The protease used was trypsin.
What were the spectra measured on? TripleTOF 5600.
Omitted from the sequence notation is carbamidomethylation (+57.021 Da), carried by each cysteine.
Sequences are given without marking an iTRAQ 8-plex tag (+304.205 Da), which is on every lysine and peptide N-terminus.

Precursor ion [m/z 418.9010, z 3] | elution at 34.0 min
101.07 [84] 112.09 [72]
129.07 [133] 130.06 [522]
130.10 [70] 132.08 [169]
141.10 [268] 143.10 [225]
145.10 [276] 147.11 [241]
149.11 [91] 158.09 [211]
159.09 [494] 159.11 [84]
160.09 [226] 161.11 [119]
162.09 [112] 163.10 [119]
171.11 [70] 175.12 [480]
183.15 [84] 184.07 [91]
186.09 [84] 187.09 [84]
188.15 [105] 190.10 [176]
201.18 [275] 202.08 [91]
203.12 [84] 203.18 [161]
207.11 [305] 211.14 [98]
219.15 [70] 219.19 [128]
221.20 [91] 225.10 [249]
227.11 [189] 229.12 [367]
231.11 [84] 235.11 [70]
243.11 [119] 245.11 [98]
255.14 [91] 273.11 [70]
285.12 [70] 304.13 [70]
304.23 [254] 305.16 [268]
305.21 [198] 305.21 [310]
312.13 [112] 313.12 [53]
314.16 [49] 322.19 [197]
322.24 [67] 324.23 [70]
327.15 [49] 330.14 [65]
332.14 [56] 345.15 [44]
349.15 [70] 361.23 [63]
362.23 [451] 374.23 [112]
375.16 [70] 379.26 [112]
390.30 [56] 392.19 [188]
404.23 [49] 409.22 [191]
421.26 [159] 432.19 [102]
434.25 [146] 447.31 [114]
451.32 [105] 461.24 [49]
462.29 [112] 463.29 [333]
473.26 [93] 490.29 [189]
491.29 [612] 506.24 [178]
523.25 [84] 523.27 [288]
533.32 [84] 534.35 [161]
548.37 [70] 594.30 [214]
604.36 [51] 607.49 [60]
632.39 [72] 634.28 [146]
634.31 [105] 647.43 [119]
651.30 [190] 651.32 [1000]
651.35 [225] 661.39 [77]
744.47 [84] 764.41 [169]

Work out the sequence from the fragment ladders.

The precursor is at m/z 418.9010, its charge is 3+, and its neutral mass is 1253.681 Da.

We read the y series from the C-terminus, starting from water plus a proton (19.018):
y1 175.12: +156.10 = R
y2 322.19: +147.07 = F
y3 409.22: +87.03 = S
y4 523.27: +114.05 = N
y5 594.30: +71.03 = A
y6 651.32: +57.02 = G
y7 764.41: +113.09 = L/I
Subtract the last y ion from the whole peptide (MH+): 490.28 = W with the terminal +304.21

b ladder, read from the N-terminal end, beginning with a proton (1.007):
b1 491.29: +490.28 = W with the terminal +304.21
b2 604.36: +113.07 = L/I
b3 661.39: +57.03 = G

The sequence assigned to this spectrum is WLGANSFR, and its computed mass is 1253.682 Da. The steps do not tell L from I, so the letters chosen there are not shown by the ladders.

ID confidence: firm, 99%
Marked peaks: 112.09 [immonium R-NH3], 158.09 [y1-NH3], 159.09 [immonium W], 175.12 [y1], 305.16 [y2-NH3], 322.19 [y2], 330.14 [int GANS], 349.15 [int NSF], 392.19 [y3-NH3], 409.22 [y3], 463.29 [a1], 491.29 [b1], 506.24 [y4-NH3], 523.27 [y4], 594.30 [y5], 604.36 [b2], 651.32 [y6], 661.39 [b3], 764.41 [y7]